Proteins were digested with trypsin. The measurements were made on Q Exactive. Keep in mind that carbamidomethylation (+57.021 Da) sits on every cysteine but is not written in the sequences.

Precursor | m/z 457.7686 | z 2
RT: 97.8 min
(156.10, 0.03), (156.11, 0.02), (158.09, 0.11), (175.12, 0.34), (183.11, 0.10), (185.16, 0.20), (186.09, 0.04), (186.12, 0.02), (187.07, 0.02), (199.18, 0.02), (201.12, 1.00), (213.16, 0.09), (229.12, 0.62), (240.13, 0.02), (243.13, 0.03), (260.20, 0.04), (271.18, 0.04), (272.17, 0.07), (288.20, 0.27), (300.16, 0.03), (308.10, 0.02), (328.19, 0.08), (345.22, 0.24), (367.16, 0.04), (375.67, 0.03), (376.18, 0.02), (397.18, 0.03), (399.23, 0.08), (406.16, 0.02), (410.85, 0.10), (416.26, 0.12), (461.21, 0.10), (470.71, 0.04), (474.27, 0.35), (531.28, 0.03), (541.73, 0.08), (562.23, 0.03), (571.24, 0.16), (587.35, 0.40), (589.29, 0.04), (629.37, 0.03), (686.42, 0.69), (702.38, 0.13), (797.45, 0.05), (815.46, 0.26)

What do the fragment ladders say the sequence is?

The precursor is at m/z 457.7686, its charge is 2+, and its neutral mass is 913.523 Da.

y series from the C-terminal end, starting value H2O + H+ (19.018):
y1 175.12: +156.10 = R
y2 288.20: +113.08 = L/I
y3 345.22: +57.02 = G
y4 474.27: +129.05 = E
y5 587.35: +113.08 = L/I
y6 686.42: +99.07 = V
y7 815.46: +129.04 = E
Last y ion to whole peptide (MH+): 99.07 = V

Reading from the N-terminal end, the b series starts at a proton (1.007):
b2 229.12: +228.11 = a mass that would fit D + L/I, or E + V, or M + P
b3 328.19: +99.07 = V

The matching sequence is VEVLEGLR, which has a calculated mass of 913.523 Da. The mass differences alone cannot distinguish L from I.

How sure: 99%
What each peak is:
| m/z | ion |
|---|---|
| 175.12 | y1+ |
| 288.20 | y2+ |
| 345.22 | y3+ |
| 474.27 | y4+ |
| 587.35 | y5+ |
| 686.42 | y6+ |
| 815.46 | y7+ |
| 229.12 | b2+ |
| 328.19 | b3+ |
| 158.09 | y1-NH3+ |
| 271.18 | y2-NH3+ |
| 797.45 | y7-H2O+ |
| 399.23 | y7-H2O++ |
| 201.12 | a2+ |
| 185.16 | int VL-CO |
| 187.07 | int EG |
| 213.16 | int VL |
| 243.13 | int LE |
| 300.16 | int LEG |